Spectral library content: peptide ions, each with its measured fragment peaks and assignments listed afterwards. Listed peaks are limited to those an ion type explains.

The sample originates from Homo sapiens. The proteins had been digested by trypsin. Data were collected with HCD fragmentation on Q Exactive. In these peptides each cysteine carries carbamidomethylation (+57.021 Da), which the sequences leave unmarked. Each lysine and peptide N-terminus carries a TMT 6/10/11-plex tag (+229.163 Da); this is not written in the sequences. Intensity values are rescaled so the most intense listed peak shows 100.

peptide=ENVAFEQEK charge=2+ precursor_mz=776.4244
MZ=120.081|INT=2 [immonium F]
MZ=230.170|INT=100 [whole tag]
MZ=277.118|INT=2 [internal FE]
MZ=285.154|INT=2 [internal NVA]
MZ=331.218|INT=18 [a_1]
MZ=359.213|INT=27 [b_1]
MZ=376.275|INT=52 [y_1]
MZ=445.261|INT=9 [a_2]
MZ=473.255|INT=50 [b_2]
MZ=505.318|INT=24 [y_2]
MZ=544.328|INT=29 [a_3]
MZ=572.324|INT=30 [b_3]
MZ=615.366|INT=4 [y_3-H2O]
MZ=616.355|INT=2 [y_3-NH3]
MZ=633.376|INT=16 [y_3]
MZ=643.361|INT=44 [b_4]
MZ=744.409|INT=3 [y_4-H2O]
MZ=745.390|INT=2 [y_4-NH3]
MZ=762.421|INT=18 [y_4]
MZ=767.415|INT=3 [parent-H2O++]
MZ=767.915|INT=3 [parent-NH3++]
MZ=790.429|INT=21 [b_5]
MZ=909.490|INT=19 [y_5]
MZ=919.475|INT=16 [b_6]
MZ=980.525|INT=26 [y_6]
MZ=1047.533|INT=7 [b_7]
MZ=1079.592|INT=7 [y_7]
MZ=1176.580|INT=9 [b_8]
MZ=1193.636|INT=8 [y_8]
Posterior probability: 99%

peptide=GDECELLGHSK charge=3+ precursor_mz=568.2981
MZ=133.043|INT=6 [immonium C(cam)]
MZ=167.093|INT=8 [internal GH-CO]
MZ=195.088|INT=11 [internal GH]
MZ=225.098|INT=2 [internal HS]
MZ=230.170|INT=57 [whole tag]
MZ=290.080|INT=4 [internal EC]
MZ=291.681|INT=14 [y_3-H2O++]
MZ=300.687|INT=25 [y_3++]
MZ=320.192|INT=6 [y_4-H2O++]
MZ=329.197|INT=6 [y_4++]
MZ=376.275|INT=38 [y_1]
MZ=385.738|INT=5 [y_5++]
MZ=402.218|INT=24 [b_2]
MZ=445.297|INT=7 [y_2-H2O]
MZ=463.307|INT=100 [y_2]
MZ=503.266|INT=8 [a_3]
MZ=531.261|INT=32 [b_3]
MZ=582.354|INT=2 [y_3-H2O]
MZ=600.366|INT=19 [y_3]
MZ=639.377|INT=2 [y_4-H2O]
MZ=657.387|INT=47 [y_4]
MZ=663.296|INT=12 [a_4]
MZ=691.292|INT=27 [b_4]
MZ=770.471|INT=11 [y_5]
MZ=792.339|INT=40 [a_5]
MZ=820.334|INT=97 [b_5]
MZ=883.554|INT=3 [y_6]
MZ=905.422|INT=18 [a_6]
MZ=933.418|INT=39 [b_6]
MZ=1018.510|INT=2 [a_7]
MZ=1046.499|INT=11 [b_7]
MZ=1103.524|INT=11 [b_8]
Posterior probability: 99%

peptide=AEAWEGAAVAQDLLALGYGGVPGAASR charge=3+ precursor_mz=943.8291
MZ=136.076|INT=5 [immonium Y]
MZ=143.119|INT=3 [internal AV-CO]
MZ=155.082|INT=6 [internal PG]
MZ=158.093|INT=3 [y_1-NH3]
MZ=159.092|INT=2 [immonium W]
MZ=171.113|INT=4 [internal AV]
MZ=175.119|INT=12 [y_1]
MZ=185.129|INT=2 [internal LA]
MZ=200.103|INT=12 [internal AQ]
MZ=201.124|INT=3 [internal DL-CO]
MZ=226.119|INT=15 [internal PGA]
MZ=229.119|INT=5 [internal DL]
MZ=230.170|INT=6 [whole tag]
MZ=242.151|INT=3 [internal AAV]
MZ=244.093|INT=16 [internal QD]
MZ=245.125|INT=2 [y_2-NH3]
MZ=262.151|INT=6 [y_2]
MZ=278.115|INT=3 [internal GYG]
MZ=287.136|INT=2 [internal GAAS]
MZ=297.156|INT=12 [internal PGAA]
MZ=299.171|INT=4 [internal VAQ]
MZ=301.209|INT=3 [b_1]
MZ=315.130|INT=42 [internal AQD]
MZ=316.163|INT=2 [y_3-NH3]
MZ=333.188|INT=5 [y_3]
MZ=335.137|INT=2 [internal GYGG]
MZ=342.204|INT=3 [internal DLL]
MZ=357.177|INT=8 [internal QDL]
MZ=384.188|INT=5 [internal PGAAS]
MZ=404.227|INT=2 [y_4]
MZ=413.241|INT=3 [internal DLLA]
MZ=414.198|INT=11 [internal VAQD]
MZ=428.215|INT=6 [internal AQDL]
MZ=430.251|INT=9 [b_2]
MZ=458.741|INT=3 [y_10-H2O++]
MZ=461.248|INT=2 [y_5]
MZ=501.288|INT=18 [b_3]
MZ=540.288|INT=5 [y_6-H2O]
MZ=541.272|INT=15 [y_6-NH3]
MZ=558.299|INT=100 [y_6]
MZ=657.371|INT=6 [y_7]
MZ=659.372|INT=5 [a_4]
MZ=687.367|INT=22 [b_4]
MZ=714.391|INT=18 [y_8]
MZ=771.412|INT=38 [y_9]
MZ=788.413|INT=2 [a_5]
MZ=816.410|INT=25 [b_5]
MZ=873.431|INT=31 [b_6]
MZ=916.473|INT=7 [y_10-H2O]
MZ=934.475|INT=27 [y_10]
MZ=974.476|INT=3 [y_11-NH3]
MZ=987.513|INT=4 [a_8]
MZ=991.497|INT=71 [y_11]
MZ=997.498|INT=4 [b_8-H2O]
MZ=1015.506|INT=83 [b_8]
MZ=1086.574|INT=3 [y_12-H2O]
MZ=1104.581|INT=24 [y_12]
MZ=1114.574|INT=57 [b_9]
MZ=1175.618|INT=23 [y_13]
MZ=1185.612|INT=22 [b_10]
MZ=1288.702|INT=8 [y_14]
MZ=1313.667|INT=3 [b_11]
MZ=1401.782|INT=3 [y_15]
MZ=1428.698|INT=13 [b_12]
MZ=1516.807|INT=3 [y_16]
MZ=1541.792|INT=3 [b_13]
Posterior probability: 99%

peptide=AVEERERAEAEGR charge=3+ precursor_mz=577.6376
MZ=158.092|INT=8 [y_1-NH3]
MZ=175.119|INT=28 [y_1]
MZ=230.170|INT=33 [whole tag]
MZ=232.140|INT=68 [y_2]
MZ=301.207|INT=7 [b_1]
MZ=400.275|INT=13 [b_2]
MZ=432.220|INT=12 [y_4]
MZ=529.321|INT=23 [b_3]
MZ=541.299|INT=20 [b_7-H2O++]
MZ=571.633|INT=40 [parent-H2O+++]
MZ=571.962|INT=100 [parent-NH3+++]
MZ=632.300|INT=22 [y_6]
MZ=658.362|INT=7 [b_4]
MZ=750.384|INT=11 [b_11++]
MZ=771.380|INT=8 [y_7-NH3]
Posterior probability: 99%